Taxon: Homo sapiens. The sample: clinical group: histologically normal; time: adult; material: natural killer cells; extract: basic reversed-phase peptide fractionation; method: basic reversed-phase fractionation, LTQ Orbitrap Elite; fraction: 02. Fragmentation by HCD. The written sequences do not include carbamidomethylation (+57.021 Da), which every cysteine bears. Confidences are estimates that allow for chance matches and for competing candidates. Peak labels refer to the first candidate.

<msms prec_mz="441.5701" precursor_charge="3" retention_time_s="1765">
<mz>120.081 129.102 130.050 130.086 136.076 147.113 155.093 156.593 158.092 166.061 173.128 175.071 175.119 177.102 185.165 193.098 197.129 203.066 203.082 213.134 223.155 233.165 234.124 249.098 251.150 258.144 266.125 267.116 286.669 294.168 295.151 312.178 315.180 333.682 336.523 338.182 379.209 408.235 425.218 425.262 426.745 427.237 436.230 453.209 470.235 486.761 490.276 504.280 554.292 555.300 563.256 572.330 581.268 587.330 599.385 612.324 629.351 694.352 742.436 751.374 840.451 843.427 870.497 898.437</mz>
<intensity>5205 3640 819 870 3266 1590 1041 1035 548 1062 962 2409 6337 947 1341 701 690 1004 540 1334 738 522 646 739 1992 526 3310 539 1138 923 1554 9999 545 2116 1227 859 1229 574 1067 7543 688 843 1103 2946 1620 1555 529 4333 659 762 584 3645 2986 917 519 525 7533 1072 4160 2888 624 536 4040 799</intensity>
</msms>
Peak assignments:
175.119 y1 +R
312.178 y2 +H
156.593 y2++
425.262 y3 +I
213.134 y3++
572.330 y4 +F
286.669 y4++
629.351 y5 +G
315.180 y5++
742.436 y6 +L
870.497 y7 +Q
504.280 y8++ +H
336.523 y8+++
203.066 b2 +DS
453.209 b4 +IH
581.268 b5 +Q
694.352 b6 +L
751.374 b7 +G
898.437 b8 +F
158.092 y1-NH3
294.168 y2-H2O
295.151 y2-NH3
408.235 y3-NH3
555.300 y4-NH3
612.324 y5-NH3
427.237 y7-NH3++
563.256 b5-H2O
175.071 a2
223.155 internal IH-CO
251.150 internal IH
266.125 internal HQ
338.182 internal SIH
379.209 internal IHQ
436.230 internal HQLG
120.081 imm F
Call: DSIHQLGFIHR
Reliability: 0.99
Mods: none; Calculated monoisotopic mass: 1321.6891 Da; Residues whose order the peaks leave open: D1-S2